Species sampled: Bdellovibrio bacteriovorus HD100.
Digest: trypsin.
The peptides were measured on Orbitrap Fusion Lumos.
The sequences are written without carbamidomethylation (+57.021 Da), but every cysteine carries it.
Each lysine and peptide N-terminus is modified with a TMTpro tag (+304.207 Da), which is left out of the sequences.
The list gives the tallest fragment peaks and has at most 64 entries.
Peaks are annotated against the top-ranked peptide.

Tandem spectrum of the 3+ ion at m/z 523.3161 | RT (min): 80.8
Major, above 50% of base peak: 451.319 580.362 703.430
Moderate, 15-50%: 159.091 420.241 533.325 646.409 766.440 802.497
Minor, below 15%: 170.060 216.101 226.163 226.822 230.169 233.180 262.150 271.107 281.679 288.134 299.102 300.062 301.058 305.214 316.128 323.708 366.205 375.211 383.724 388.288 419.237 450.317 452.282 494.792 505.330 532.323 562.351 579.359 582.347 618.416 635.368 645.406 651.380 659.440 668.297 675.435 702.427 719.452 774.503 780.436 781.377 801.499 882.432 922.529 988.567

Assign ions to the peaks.
159.091 [imm W]; 226.163 [y_1 2+]; 281.679 [y_2-H2O 2+]; 288.134 [WE-CO internal]; 305.214 [cleaved tag]; 316.128 [WE internal]; 375.211 [y_3-NH3 2+]; 383.724 [y_3 2+]; 420.241 [b_1]; 451.319 [y_1]; 505.330 [a_2]; 533.325 [b_2]; 562.351 [y_2-H2O]; 580.362 [y_2]; 618.416 [a_3]; 646.409 [b_3]; 675.435 [a_4]; 703.430 [b_4]; 766.440 [y_3]; 774.503 [a_5]; 802.497 [b_5]; 922.529 [y_5]

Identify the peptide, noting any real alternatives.
  DLIGVWEK (prob. 99%)

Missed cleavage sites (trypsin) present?
Missed sites: 0.

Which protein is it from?
histidine kinase (Bd3367, Q6MI13), residues 271 to 278.

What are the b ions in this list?
b1, b2, b3, b4 and b5.